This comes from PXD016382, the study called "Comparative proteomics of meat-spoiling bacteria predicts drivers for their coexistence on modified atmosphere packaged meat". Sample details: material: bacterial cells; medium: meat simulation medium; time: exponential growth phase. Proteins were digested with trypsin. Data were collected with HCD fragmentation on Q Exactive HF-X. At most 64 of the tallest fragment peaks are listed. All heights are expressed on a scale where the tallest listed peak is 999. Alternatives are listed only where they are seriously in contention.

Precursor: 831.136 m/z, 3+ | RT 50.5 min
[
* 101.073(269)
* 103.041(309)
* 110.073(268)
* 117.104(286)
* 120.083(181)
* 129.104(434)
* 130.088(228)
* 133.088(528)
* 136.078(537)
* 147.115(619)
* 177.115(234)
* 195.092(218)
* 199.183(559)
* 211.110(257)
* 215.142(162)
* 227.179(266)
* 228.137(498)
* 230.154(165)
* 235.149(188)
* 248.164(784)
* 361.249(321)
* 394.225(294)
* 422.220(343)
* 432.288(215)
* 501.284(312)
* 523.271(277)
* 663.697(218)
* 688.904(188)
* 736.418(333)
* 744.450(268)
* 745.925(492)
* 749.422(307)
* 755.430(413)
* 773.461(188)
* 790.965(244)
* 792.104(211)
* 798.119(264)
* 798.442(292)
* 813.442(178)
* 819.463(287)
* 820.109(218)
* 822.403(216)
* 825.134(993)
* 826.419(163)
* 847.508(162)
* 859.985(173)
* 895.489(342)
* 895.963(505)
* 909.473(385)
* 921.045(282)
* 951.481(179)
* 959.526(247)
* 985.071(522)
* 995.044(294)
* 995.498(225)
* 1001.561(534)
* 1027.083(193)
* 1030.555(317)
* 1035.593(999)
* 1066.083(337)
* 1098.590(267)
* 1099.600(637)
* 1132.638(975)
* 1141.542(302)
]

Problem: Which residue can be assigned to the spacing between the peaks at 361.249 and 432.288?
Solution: Gap 71.039: alanine (A), residue mass 71.037.

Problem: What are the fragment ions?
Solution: {"101.073": "imm(Q)", "110.073": "imm(H)", "120.083": "imm(F)", "129.104": "y1-H2O", "130.088": "y1-NH3", "147.115": "y1", "195.092": "int GH", "211.110": "b2-NH3", "215.142": "int LT", "228.137": "b2", "230.154": "y2-H2O", "248.164": "y2", "361.249": "y3", "394.225": "a4", "422.220": "b4", "432.288": "y4", "501.284": "y10 2+", "523.271": "b5", "688.904": "b12 2+", "736.418": "y20 3+", "745.925": "b13 2+", "755.430": "y21 3+", "773.461": "y8", "790.965": "y15 2+", "798.119": "y22 3+", "825.134": "parent-H2O 3+", "847.508": "y16 2+", "859.985": "b15 2+", "895.489": "b16 2+", "921.045": "y17 2+", "959.526": "b17 2+", "985.071": "y18 2+", "995.044": "b18 2+", "1001.561": "y10", "1027.083": "y19-NH3 2+", "1030.555": "b19 2+", "1035.593": "y19 2+", "1066.083": "b20 2+", "1098.590": "y11-NH3", "1132.638": "y21 2+"}

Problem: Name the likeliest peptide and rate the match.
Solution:
- VQGHTQFIRPIVNPMAQAAALTK	99%